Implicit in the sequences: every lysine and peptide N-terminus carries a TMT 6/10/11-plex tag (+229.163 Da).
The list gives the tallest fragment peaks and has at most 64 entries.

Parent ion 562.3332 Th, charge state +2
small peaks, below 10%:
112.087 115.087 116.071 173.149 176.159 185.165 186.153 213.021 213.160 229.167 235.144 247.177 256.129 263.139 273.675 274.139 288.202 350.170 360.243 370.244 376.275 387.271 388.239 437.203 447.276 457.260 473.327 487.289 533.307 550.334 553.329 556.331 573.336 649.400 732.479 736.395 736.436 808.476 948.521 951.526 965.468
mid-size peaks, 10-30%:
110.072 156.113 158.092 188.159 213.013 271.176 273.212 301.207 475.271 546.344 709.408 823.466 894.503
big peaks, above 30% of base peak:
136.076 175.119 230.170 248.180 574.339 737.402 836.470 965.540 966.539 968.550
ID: ASSVYVIR, probability 99%
Mods: only the fixed ones
Elemental formula: C48[13C]4H87N12[15N]O14
Theoretical neutral mass: 1122.6600 Da
Error: -7.2 ppm
Share of listed intensity explained: 67%
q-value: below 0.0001
Organism: Equus caballus
Neutral mass: 1122.652 Da
Order not fixed by the main ion series: none
Fragment matches: imm R-NH3 112.087 | imm Y 136.076 | y1-NH3 158.092 | y1 175.119 | internal VI-CO 185.165 | internal VI 213.160 | whole tag 230.170 | internal VY-CO 235.144 | internal SSV-H2O 256.129 | internal VY 263.139 | y2-NH3 271.176 | a1 273.212 | internal SSV 274.139 | y2 288.202 | b1 301.207 | internal SVY 350.170 | a2 360.243 | y3-NH3 370.244 | y3 387.271 | b2 388.239 | internal SSVY 437.203 | a3 447.276 | b3-H2O 457.260 | b3 475.271 | y4-NH3 533.307 | a4 546.344 | y4 550.334 | prec-H2O^2+ 553.329 | b4-H2O 556.331 | b4 574.339 | y5 649.400 | a5 709.408 | y6 736.436 | b5 737.402 | a6 808.476 | y7 823.466 | b6 836.470

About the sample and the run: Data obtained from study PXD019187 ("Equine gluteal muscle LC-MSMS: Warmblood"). In terms of species, the sample is from Equus caballus. Experimental condition: strain: Warmblood; material: gluteus medius muscle; mixed groups: myofibrillar myopathy and control horses in one TMT10 set; extract: RIPA buffer protein extract, tryptic peptides. Digestion enzyme: trypsin. Measurements were performed with Q Exactive HF as the instrument.